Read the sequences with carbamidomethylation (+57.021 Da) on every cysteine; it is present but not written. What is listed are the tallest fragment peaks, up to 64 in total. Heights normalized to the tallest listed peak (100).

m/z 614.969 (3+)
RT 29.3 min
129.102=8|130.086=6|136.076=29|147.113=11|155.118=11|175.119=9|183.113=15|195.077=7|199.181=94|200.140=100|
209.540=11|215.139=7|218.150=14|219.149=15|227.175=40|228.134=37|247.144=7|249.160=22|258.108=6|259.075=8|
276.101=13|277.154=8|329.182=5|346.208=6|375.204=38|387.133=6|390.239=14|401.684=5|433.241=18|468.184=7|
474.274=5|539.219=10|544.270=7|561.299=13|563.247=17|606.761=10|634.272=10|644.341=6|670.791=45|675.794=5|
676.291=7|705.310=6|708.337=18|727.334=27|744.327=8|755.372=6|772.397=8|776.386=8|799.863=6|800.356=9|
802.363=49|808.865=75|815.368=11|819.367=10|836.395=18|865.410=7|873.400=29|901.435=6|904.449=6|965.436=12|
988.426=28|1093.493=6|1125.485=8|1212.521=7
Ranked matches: {"LIYLGASHDAPACQGNR": "99%"}
Modifications: only the fixed ones; Monoisotopic mass: 1841.8843 Da; Matched intensity: 52%; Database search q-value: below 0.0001; Organism: Cupriavidus necator; Neutral mass: 1841.885 Da; Order not fixed by the main ion series: G5-A6, C13-N16
Ion assignments:
129.102=8 "?"|130.086=6 "?"|136.076=29 "Y immonium"|147.113=11 "?"|155.118=11 "?"|175.119=9 "y1"|183.113=15 "?"|195.077=7 "?"|199.181=94 "a2"|200.140=100 "?"|
209.540=11 "?"|215.139=7 "?"|218.150=14 "?"|219.149=15 "?"|227.175=40 "b2"|228.134=37 "?"|247.144=7 "?"|249.160=22 "int IY-CO"|258.108=6 "?"|259.075=8 "?"|
276.101=13 "?"|277.154=8 "int IY"|329.182=5 "int LGAS"|346.208=6 "?"|375.204=38 "?"|387.133=6 "?"|390.239=14 "b3"|401.684=5 "y7^2"|433.241=18 "?"|468.184=7 "?"|
474.274=5 "?"|539.219=10 "?"|544.270=7 "?"|561.299=13 "?"|563.247=17 "y10^2"|606.761=10 "y11^2"|634.272=10 "y5"|644.341=6 "?"|670.791=45 "y13^2"|675.794=5 "?"|
676.291=7 "?"|705.310=6 "y6"|708.337=18 "?"|727.334=27 "y14^2"|744.327=8 "?"|755.372=6 "?"|772.397=8 "?"|776.386=8 "?"|799.863=6 "y15-H2O^2"|800.356=9 "y15-NH3^2"|
802.363=49 "y7"|808.865=75 "y15^2"|815.368=11 "?"|819.367=10 "?"|836.395=18 "?"|865.410=7 "y16^2"|873.400=29 "y8"|901.435=6 "?"|904.449=6 "?"|965.436=12 "?"|
988.426=28 "y9"|1093.493=6 "?"|1125.485=8 "y10"|1212.521=7 "y11"

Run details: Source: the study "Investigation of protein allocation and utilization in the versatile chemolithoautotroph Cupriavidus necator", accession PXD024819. The sample was obtained from Cupriavidus necator H16. Sample conditions: strain: H16 (DSM 428); genome: GCA_000009285.2; material: whole cells; setting: chemostat steady state; medium: minimal medium, ammonium limitation (fructose carbon source); dilution rate: 0.20 per hour. The enzyme used for digestion was trypsin. Recorded with HCD fragmentation (instrument: Q Exactive HF).